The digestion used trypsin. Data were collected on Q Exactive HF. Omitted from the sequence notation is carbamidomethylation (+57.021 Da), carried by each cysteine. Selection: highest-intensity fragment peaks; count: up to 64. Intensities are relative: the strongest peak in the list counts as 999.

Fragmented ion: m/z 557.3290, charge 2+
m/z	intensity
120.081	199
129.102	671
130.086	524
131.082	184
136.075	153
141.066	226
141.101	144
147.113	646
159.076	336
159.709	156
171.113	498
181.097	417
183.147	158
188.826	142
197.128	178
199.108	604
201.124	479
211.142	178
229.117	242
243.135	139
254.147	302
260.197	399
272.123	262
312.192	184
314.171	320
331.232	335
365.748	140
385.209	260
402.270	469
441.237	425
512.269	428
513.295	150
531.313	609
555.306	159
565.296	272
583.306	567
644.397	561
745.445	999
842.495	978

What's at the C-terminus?
K, that is, lysine.

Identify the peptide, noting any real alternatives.
ASLPTIEAALK
Confidence: 0.99
Also possible: none

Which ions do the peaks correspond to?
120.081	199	?
129.102	671	y1-H2O
130.086	524	y1-NH3
131.082	184	a2
136.075	153	?
141.066	226	b2-H2O
141.101	144	?
147.113	646	y1
159.076	336	b2
159.709	156	?
171.113	498	internal PT-CO
181.097	417	internal PT-H2O
183.147	158	internal LP-CO
188.826	142	?
197.128	178	?
199.108	604	internal PT
201.124	479	internal SL
211.142	178	internal LP
229.117	242	?
243.135	139	internal IE
254.147	302	b3-H2O
260.197	399	y2
272.123	262	internal EAA
312.192	184	internal LPT
314.171	320	internal IEA
331.232	335	y3
365.748	140	?
385.209	260	internal IEAA
402.270	469	y4
441.237	425	internal PTIE
512.269	428	internal PTIEA
513.295	150	?
531.313	609	y5
555.306	159	?
565.296	272	?
583.306	567	internal PTIEAA
644.397	561	y6
745.445	999	y7
842.495	978	y8

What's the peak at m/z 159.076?
The m/z 159.076 peak is b2, meaning the first 2 residues (AS), charge 1+.